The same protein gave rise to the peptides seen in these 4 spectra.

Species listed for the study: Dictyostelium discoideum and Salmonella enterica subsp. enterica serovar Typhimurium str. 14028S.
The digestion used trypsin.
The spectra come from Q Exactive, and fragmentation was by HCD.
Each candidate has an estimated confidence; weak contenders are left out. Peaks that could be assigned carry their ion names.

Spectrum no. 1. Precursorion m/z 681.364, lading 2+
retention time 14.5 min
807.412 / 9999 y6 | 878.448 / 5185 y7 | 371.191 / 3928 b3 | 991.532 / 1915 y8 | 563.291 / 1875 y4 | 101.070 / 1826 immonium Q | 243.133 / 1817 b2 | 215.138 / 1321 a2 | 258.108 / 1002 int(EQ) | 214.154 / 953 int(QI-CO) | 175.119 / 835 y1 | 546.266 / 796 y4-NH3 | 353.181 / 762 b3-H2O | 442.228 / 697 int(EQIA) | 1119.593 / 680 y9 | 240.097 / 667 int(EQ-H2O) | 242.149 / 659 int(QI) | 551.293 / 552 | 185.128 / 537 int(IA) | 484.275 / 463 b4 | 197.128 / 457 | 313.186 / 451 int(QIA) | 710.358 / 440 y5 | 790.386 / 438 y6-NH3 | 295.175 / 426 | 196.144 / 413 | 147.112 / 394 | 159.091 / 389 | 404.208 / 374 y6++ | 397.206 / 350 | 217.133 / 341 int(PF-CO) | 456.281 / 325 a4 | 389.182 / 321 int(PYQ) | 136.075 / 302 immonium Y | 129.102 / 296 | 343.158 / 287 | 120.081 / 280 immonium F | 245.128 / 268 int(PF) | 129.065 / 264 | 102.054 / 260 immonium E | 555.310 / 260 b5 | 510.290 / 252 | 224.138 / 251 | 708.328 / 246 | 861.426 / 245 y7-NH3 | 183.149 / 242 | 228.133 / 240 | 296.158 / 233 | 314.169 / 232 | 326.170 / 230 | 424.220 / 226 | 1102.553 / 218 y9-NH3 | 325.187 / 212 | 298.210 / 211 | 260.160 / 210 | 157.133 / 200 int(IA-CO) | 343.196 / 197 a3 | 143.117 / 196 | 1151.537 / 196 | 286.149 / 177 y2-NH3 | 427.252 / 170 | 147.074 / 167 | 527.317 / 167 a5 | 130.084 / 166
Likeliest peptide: LEQIAPFPYQR
Confidence in the match: 0.99
Also possible: none

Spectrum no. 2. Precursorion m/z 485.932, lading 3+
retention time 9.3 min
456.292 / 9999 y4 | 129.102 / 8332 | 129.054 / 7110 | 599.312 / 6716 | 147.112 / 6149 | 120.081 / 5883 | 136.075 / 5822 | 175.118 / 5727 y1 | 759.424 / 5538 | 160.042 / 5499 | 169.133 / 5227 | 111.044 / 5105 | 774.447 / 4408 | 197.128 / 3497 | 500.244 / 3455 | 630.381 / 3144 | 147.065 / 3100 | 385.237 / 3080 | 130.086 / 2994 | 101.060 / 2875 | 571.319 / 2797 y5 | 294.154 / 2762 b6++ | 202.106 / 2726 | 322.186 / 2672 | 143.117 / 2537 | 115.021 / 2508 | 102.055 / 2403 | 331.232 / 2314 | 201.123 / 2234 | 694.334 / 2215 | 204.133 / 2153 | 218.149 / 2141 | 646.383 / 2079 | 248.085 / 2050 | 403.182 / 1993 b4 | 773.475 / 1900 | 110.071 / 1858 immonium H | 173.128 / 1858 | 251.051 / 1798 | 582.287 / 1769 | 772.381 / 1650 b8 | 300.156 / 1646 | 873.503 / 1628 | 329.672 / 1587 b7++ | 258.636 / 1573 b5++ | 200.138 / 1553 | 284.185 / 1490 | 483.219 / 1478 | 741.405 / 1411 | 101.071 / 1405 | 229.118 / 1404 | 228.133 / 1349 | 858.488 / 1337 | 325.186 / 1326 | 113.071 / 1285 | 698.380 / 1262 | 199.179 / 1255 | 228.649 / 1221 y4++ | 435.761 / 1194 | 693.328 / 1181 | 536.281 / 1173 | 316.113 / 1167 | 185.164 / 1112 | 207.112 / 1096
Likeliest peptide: AHGHLAANIDPLAR
Confidence in the match: 0.99
Also possible: none

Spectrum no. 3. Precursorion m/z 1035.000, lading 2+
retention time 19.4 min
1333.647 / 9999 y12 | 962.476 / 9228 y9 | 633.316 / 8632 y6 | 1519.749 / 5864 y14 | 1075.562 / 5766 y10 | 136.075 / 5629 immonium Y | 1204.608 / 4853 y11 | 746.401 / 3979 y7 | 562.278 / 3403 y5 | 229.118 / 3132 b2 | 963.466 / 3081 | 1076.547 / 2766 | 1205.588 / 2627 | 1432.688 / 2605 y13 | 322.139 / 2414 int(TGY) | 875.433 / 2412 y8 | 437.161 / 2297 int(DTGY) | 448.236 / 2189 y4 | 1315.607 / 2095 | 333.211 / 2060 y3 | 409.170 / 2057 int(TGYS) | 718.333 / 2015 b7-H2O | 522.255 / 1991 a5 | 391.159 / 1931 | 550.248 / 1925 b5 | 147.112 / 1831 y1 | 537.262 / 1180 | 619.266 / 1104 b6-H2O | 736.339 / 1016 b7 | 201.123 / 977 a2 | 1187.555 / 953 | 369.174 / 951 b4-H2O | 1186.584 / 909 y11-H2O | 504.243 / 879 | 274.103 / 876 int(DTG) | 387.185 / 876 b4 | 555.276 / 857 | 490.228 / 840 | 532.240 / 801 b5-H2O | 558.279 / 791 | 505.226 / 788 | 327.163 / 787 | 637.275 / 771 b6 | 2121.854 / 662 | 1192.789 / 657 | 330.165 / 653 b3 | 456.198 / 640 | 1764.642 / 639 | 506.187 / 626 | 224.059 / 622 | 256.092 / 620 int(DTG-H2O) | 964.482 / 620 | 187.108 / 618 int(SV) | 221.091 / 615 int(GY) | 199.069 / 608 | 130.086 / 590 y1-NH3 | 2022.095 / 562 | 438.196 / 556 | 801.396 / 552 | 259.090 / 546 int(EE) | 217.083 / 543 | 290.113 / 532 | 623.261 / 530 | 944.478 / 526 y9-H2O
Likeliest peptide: LDTGYSVEELSEIANDSVK
Confidence in the match: 0.99
Also possible: none

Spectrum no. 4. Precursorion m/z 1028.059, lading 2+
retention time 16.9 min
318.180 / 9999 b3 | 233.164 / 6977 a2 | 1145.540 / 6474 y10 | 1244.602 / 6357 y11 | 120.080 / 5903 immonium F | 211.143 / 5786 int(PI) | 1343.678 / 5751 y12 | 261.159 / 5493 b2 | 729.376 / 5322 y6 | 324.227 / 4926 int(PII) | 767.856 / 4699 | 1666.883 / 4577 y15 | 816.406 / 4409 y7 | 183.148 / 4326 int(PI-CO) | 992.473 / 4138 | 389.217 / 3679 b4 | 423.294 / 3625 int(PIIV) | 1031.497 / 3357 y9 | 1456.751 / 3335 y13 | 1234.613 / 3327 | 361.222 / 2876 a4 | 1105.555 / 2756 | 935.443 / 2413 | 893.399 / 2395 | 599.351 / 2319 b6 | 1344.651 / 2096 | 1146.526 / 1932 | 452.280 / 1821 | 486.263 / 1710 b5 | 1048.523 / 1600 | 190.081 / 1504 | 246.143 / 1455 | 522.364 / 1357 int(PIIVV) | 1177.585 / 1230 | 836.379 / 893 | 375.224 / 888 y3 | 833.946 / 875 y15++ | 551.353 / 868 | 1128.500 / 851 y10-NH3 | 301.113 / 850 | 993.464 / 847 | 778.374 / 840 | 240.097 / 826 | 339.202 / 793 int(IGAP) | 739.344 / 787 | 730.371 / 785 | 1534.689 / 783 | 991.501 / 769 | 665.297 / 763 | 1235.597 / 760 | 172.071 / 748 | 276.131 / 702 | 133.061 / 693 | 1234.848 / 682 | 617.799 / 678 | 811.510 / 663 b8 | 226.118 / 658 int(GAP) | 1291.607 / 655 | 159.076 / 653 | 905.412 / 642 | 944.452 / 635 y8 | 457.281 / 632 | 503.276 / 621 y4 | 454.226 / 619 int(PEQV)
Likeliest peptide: FIGAPIIVVNSQSPEQVEK
Confidence in the match: 0.99
Also possible: none

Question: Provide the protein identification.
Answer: Probable 2-oxoadipate dehydrogenase complex component E1 homolog (odhA, Q54VG0, Dictyostelium discoideum).

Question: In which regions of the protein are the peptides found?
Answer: AHGHLAANIDPLAR (45-58), FIGAPIIVVNSQSPEQVEK (360-378), LDTGYSVEELSEIANDSVK (498-516), LEQIAPFPYQR (813-823).

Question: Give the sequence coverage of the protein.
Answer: 63 of 900 residues (7%).